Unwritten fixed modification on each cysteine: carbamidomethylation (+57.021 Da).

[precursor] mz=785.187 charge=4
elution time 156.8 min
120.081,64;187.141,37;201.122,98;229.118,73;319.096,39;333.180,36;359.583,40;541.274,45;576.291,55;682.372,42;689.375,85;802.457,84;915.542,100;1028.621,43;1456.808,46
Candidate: DLEFGGVPGAVLIMLGLPACVLLLLLQCR (prob. 60%); or anything else (prob. 40%)
Measured neutral mass: 3136.719 Da
Fragment annotation: y4 = 576.29, y5 = 689.38, y6 = 802.46, y7 = 915.54, y8 = 1028.62, b2 = 229.12, a2 = 201.12, imm. F = 120.08

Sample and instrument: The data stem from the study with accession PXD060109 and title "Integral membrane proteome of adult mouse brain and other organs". The sample was obtained from Mus musculus. Experimental condition: genotype: wild type; material: spleen; extract: integral membrane fraction (carbonate-extracted); time: adult. Protease: trypsin.